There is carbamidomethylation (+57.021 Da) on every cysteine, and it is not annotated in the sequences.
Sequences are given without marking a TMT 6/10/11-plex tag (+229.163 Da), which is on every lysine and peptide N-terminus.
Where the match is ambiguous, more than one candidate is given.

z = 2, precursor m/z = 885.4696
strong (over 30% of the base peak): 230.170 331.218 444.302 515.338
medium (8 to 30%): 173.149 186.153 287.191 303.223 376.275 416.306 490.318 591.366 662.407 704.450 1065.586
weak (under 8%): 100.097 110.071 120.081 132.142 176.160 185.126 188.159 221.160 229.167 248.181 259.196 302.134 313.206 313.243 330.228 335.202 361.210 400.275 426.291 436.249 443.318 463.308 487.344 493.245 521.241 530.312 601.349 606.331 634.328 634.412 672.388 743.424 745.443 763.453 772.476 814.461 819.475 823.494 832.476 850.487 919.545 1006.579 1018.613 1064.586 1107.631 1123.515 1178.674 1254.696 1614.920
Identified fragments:
376.275: y1
463.308: y2
361.210: b1
521.241: b2
634.328: b3
1123.515: b7
493.245: a2
606.331: a3
230.170: intact tag
Interpretation: MCLWSTDAISK
Estimated confidence: high, 90%
Monoisotopic mass: 1768.9258 Da
Share of listed intensity explained: 27%
Bond coverage: 6 of 10
Source protein: Hsp90 co-chaperone Cdc37-like 1 (CDC37L1, Q7L3B6)
Protein positions: 123-133
Species: Homo sapiens

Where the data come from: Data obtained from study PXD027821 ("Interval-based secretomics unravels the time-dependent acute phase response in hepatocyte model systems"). The sample derives from Homo sapiens. The study measures time-resolved protein secretion of the hepatocyte cell lines HepG2 and HepaRG after acute-phase stimulation with IL1b or IL6, using short serum-free collection windows over several days. It also tests ADAM and matrix metalloprotease inhibitors, such as TAPI-0, for their effect on cell surface shedding. Samples were multiplexed with TMT labels. Digestion of the proteins employed trypsin. The experiment used Q Exactive as its mass spectrometer.